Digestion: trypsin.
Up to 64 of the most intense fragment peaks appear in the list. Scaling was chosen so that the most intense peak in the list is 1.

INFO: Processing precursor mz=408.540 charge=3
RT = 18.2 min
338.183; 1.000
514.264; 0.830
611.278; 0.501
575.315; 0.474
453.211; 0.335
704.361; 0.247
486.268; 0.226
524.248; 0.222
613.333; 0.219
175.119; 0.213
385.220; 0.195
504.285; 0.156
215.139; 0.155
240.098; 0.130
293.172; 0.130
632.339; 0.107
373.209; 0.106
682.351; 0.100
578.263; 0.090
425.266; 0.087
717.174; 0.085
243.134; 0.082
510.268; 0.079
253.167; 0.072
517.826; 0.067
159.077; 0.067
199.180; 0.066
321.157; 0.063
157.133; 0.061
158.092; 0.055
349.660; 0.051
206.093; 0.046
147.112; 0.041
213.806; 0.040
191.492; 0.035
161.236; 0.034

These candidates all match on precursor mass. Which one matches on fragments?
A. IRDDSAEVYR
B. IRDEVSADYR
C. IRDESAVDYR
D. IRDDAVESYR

Best fit: B
Count of matched b and y ions: 3 for A, 8 for B, 5 for C and 3 for D.

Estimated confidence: secure, 99%
Peak labels: 158.092 = y1-NH3 | 159.077 = int SA | 175.119 = y1 | 253.167 = b2-NH3 | 321.157 = y2-NH3 | 338.183 = y2 | 385.220 = b3 | 453.211 = y3 | 486.268 = a4 | 514.264 = b4 | 524.248 = y4 | 611.278 = y5 | 613.333 = b5 | 682.351 = b6-H2O